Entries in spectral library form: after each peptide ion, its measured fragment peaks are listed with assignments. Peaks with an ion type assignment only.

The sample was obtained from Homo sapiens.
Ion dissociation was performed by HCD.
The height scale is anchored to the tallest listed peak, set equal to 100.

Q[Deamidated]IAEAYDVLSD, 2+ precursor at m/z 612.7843
134.045[2] (y1)
136.076[8] (imm. Y)
173.092[14] (internal AE-CO)
187.108[3] (internal DV-CO)
201.087[76] (internal AE)
201.123[2] (internal LS)
203.066[11] (y2-H2O)
215.104[4] (internal DV)
215.139[100] (a2)
221.077[13] (y2)
225.123[17] (b2-H2O)
235.108[3] (internal AY)
243.134[19] (b2)
272.124[31] (internal AEA)
279.098[5] (internal YD)
296.160[34] (b3-H2O)
314.171[6] (b3)
316.150[69] (y3-H2O)
334.161[7] (y3)
350.134[21] (internal AYD)
378.165[6] (internal YDV)
415.220[40] (y4-H2O)
425.203[21] (b4-H2O)
433.229[3] (y4)
449.203[14] (internal AYDV)
479.177[4] (internal EAYD)
496.239[9] (b5-H2O)
530.245[29] (y5-H2O)
548.257[6] (y5)
693.309[30] (y6-H2O)
711.320[7] (y6)
764.346[46] (y7-H2O)
782.355[11] (y7)
893.389[9] (y8-H2O)
911.398[4] (y8)
964.427[17] (y9-H2O)
982.438[8] (y9)
Confidence: 99%

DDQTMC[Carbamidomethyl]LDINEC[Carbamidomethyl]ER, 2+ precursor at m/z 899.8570
133.043[12] (imm. C(cam))
175.119[14] (y1)
231.062[17] (b2)
359.117[14] (b3)
442.156[51] (b4-H2O)
464.195[20] (y3)
593.236[15] (y4)
707.272[51] (y5)
820.362[57] (y6)
935.394[66] (y7)
1048.490[25] (y8)
1208.510[100] (y9)
1339.540[59] (y10)
1440.582[18] (y11)
Confidence: 99%

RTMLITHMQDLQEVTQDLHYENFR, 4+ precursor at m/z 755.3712
110.072[68] (imm. H)
120.081[8] (imm. F)
136.076[18] (imm. Y)
175.119[10] (y1)
201.123[7] (internal VT)
244.092[7] (internal QD)
258.106[7] (internal QE)
358.710[8] (b6++)
418.233[23] (b7-H2O++)
427.238[65] (b7++)
433.201[57] (y6++)
436.227[7] (y3)
489.743[29] (y7++)
492.759[16] (b8++)
502.278[9] (b4)
556.788[26] (b9++)
565.274[32] (y4)
587.369[8] (a5)
599.966[8] (b15+++)
614.302[100] (b10++)
615.373[30] (b5)
661.814[28] (y10++)
670.842[45] (b11++)
698.401[20] (b6-H2O)
716.413[51] (b6)
726.364[19] (b12-NH3++)
728.333[88] (y5)
734.874[41] (b12++)
750.863[18] (parent-H2O++++)
751.110[42] (parent-NH3++++)
751.359[37] (parent-NH3++++ 13C)
768.355[17] (y18+++)
799.397[78] (b13++)
831.381[17] (y13-NH3++)
839.895[10] (y13++)
840.398[16] (y13++ 13C)
848.932[20] (b14++)
849.429[27] (b14++ 13C)
853.469[27] (b7)
865.395[62] (y6)
890.940[17] (b15-NH3++)
896.435[19] (y14++)
953.943[10] (y15++)
978.471[26] (y7)
1009.471[18] (y16-NH3++)
1020.996[48] (b17++)
1083.515[15] (y17++)
1093.495[28] (y8)
1221.567[18] (y9)
1322.600[29] (y10)
Confidence: 99%